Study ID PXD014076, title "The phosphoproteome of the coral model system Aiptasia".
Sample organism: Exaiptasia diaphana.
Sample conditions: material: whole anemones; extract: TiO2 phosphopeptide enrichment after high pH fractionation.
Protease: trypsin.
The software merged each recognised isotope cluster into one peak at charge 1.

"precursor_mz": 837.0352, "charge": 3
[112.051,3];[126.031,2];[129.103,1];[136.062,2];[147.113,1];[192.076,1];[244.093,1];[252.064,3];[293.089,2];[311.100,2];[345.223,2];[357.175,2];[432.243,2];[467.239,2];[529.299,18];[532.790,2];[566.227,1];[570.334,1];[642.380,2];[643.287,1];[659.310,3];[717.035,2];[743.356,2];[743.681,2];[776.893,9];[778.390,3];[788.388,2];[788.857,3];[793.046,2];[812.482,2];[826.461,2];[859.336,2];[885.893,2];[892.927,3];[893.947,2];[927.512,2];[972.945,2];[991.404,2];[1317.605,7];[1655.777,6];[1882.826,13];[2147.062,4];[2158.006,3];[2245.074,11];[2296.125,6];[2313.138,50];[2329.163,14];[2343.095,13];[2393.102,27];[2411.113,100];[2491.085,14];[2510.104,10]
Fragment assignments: y1 147.113, y4 432.243, y5 529.299, y6 642.380, y8 812.482, y9 927.512, y10++ 532.790, y15++ 776.893, y18++ 972.945, y20 2158.006, y1-H2O 129.103, y21-H3PO4 2147.062, b5-H3PO4 467.239, b8-H3PO4 859.336, b18-H3PO4 1882.826
Call: S[+79.9663]PSGRPQS[+79.9663]PGGYNHDGLLPPSTK (prob. 95%)
PTMs: phosphorylation on S1 and phosphorylation on S8; Share of listed intensity explained: 17%; Bonds covered: 10 of 22; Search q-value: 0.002; Source protein: Membrane-associated guanylate kinase, WW and PDZ domain-containing protein 2-like (A0A913XPW5); Stretches of unproven order: S1-S3, G4-R5, P6-S8, P9-N13, G16-L17, P20-T22